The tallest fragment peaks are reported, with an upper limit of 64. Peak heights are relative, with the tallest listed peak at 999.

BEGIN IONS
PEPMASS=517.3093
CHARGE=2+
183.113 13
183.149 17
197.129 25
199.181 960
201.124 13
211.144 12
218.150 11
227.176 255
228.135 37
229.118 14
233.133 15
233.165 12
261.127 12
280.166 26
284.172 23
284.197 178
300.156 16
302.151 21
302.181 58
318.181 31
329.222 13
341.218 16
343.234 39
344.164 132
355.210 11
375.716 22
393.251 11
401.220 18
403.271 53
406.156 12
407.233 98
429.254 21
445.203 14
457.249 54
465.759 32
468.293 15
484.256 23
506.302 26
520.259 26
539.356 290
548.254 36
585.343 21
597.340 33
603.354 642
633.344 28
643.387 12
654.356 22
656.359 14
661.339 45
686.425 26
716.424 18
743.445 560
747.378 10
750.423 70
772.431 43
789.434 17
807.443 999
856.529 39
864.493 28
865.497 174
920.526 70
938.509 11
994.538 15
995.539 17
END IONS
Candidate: LIGFPVM[Oxidation]IK, probability 99%
Formula: C50H84N10O11S; Monoisotopic mass: 1032.6042 Da; Precursor error: -0.1 ppm; Protein match: Acetyl-CoA carboxylase, mitochondrial (HFA1, P32874); Organism: Saccharomyces cerevisiae; Neutral mass: 1032.604 Da; Order taken from the database: M7-K9
Fragment annotation: 407.233 is y3+, 506.302 is y4+, 603.354 is y5+, 302.181 is y5++, 750.423 is y6+, 375.716 is y6++, 807.443 is y7+, 920.526 is y8+, 227.176 is b2+, 284.197 is b3+, 343.234 is y3-CH4SO+, 539.356 is y5-CH4SO+, 686.425 is y6-CH4SO+, 743.445 is y7-CH4SO+, 856.529 is y8-CH4SO+, 199.181 is a2+, 197.129 is internal-PV, 233.133 is internal-M[Oxidation]I-CO, 261.127 is internal-M[Oxidation]I, 302.151 is internal-GFP, 318.181 is internal-IGF, 344.164 is internal-PVM[Oxidation], 401.220 is internal-GFPV, 457.249 is internal-PVM[Oxidation]I

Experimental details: Derived from Saccharomyces cerevisiae. Sample details: material: affinity pull-down eluate. The protease here was trypsin. The instrument in this experiment was Orbitrap Fusion Lumos. The software merged each recognised isotope cluster into one peak at charge 1.